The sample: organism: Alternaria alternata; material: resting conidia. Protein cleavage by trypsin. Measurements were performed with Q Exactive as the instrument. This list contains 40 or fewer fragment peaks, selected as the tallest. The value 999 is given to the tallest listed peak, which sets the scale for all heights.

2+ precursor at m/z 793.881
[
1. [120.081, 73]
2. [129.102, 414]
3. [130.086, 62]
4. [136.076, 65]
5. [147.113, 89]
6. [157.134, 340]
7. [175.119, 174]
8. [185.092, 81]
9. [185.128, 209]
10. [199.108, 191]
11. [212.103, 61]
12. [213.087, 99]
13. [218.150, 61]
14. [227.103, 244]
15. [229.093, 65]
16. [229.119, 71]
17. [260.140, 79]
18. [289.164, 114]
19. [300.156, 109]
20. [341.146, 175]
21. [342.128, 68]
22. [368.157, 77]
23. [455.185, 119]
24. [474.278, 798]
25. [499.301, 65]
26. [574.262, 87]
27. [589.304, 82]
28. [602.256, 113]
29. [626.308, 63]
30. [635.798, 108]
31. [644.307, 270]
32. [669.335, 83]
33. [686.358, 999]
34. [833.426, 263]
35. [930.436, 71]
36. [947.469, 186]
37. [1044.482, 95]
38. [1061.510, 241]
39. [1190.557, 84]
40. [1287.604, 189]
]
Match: ALDPENNFPDGKNR
Match confidence: almost certain
PTMs: none; Monoisotopic mass: 1585.7485 Da; Explained intensity: 84%; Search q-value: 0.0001; Neutral mass: 1585.747 Da; Peptide ends: one end was not made by the enzyme; Order taken from the database: A1-L2, G11-K12
Ion assignments:
175.119,y1
289.164,y2
474.278,y4
589.304,y5
686.358,y6
833.426,y7
947.469,y8
1061.510,y9
1190.557,y10
1287.604,y11
644.307,y11++
185.128,b2
300.156,b3
669.335,y6-NH3
930.436,y8-NH3
1044.482,y9-NH3
635.798,y11-NH3++
157.134,a2
185.092,internal DP-CO
199.108,internal PE-CO
213.087,internal DP
227.103,internal PE
229.093,internal NN
229.119,internal LD
341.146,internal PEN
342.128,internal DPE
455.185,internal PENN
602.256,internal PENNF
120.081,immonium F